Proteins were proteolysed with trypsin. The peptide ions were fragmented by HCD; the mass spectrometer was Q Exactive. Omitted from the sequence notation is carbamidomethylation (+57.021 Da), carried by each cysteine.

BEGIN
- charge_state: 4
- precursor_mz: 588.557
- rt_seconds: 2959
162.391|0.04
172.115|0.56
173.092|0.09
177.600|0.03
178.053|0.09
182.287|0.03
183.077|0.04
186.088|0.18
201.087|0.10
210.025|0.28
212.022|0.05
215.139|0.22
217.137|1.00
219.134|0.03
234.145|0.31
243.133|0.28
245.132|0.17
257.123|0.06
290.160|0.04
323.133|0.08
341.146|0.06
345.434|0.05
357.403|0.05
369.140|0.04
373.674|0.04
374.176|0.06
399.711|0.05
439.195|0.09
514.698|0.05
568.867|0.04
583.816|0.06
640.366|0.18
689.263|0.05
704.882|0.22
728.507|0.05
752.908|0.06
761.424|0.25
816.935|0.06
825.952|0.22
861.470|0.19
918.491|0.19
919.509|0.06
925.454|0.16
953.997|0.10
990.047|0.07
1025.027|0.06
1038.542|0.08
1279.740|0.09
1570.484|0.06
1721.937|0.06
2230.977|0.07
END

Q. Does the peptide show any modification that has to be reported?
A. No, nothing to report.

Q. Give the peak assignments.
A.
173.092 y3-H2O²⁺
183.077 internal EA-H2O
186.088 internal AN
201.087 internal EA
215.139 internal LE-CO
217.137 a2
234.145 y2
243.133 internal LE
245.132 b2
257.123 internal AAN
374.176 b3
583.816 y9²⁺
640.366 y10²⁺
704.882 y11²⁺
752.908 y12-NH3²⁺
761.424 y12²⁺
816.935 y13-H2O²⁺
825.952 y13²⁺
861.470 y14²⁺
918.491 y15²⁺
925.454 y7
953.997 y16²⁺
1038.542 y8
1279.740 y10
1721.937 y14

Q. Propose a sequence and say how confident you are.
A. MLEAANAELELKIRQFMESK [0.99]

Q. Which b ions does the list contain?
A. b2 and b3.

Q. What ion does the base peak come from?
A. Ion: a2. m/z: 217.137. Corresponds to the first 2 residues (ML), charge 1+, minus CO.

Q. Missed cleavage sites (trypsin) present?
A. Cleavage was missed after K12 and R14, for a total of 2.

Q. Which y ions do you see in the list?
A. y2, y7, y8, y9, y10, y11, y12, y13, y14, y15 and y16.